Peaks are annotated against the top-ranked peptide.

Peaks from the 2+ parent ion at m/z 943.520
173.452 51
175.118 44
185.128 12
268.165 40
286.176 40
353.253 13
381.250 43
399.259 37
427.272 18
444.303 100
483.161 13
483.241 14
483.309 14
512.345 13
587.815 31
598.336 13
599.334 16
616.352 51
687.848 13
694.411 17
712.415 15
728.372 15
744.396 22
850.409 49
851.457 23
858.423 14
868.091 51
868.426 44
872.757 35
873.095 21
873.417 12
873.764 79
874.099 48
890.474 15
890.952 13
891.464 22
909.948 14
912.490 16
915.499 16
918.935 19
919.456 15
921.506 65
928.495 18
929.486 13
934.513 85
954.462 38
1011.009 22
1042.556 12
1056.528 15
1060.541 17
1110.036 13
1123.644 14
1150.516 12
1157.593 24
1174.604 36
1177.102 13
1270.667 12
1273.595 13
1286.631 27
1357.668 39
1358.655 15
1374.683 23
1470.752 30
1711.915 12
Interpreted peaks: 175.118 y1+ | 444.303 y3+ | 616.352 y5+ | 1174.604 y10+ | 587.815 y10++ | 1374.683 y12+ | 687.848 y12++ | 744.396 y13++ | 851.457 y15++ | 185.128 b2+ | 286.176 b3+ | 399.259 b4+ | 512.345 b5+ | 712.415 b7+ | 1270.667 b12+ | 1711.915 b16+ | 427.272 y3-NH3+ | 598.336 y5-H2O+ | 599.334 y5-NH3+ | 728.372 y6-NH3+ | 928.495 y8-NH3+ | 1056.528 y9-NH3+ | 1157.593 y10-NH3+ | 1286.631 y11-NH3+ | 1357.668 y12-NH3+ | 1470.752 y13-NH3+ | 268.165 b3-H2O+ | 381.250 b4-H2O+ | 694.411 b7-H2O+ | 1123.644 b11-H2O+ | 934.513 parent-H2O++
Matches:
1. LATIIAETQTVEGDLRR | confident
Modifications: none | Elemental formula: C80H140N24O28 | Calculated monoisotopic mass: 1885.0269 Da | Explained intensity: 52% | Source protein: Small ribosomal subunit protein uS13 (rpsM, A0ABV1D8Q8) | Protein positions: 56-72 | Protein's organism: Enterocloster hominis | Neutral mass: 1885.025 Da | Residues whose order the peaks leave open: L1-A2, A6-E7, T8-E12, G13-D14, L15-R16

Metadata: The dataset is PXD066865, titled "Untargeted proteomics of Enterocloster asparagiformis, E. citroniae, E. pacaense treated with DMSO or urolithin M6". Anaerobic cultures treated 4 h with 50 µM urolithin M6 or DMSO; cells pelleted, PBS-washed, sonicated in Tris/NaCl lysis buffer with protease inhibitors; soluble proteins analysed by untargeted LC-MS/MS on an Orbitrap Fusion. Sample conditions: material: cell lysate; treatment: vehicle (DMSO); time: 4 h. Protease for the digest: trypsin. Source instrument: Orbitrap Fusion.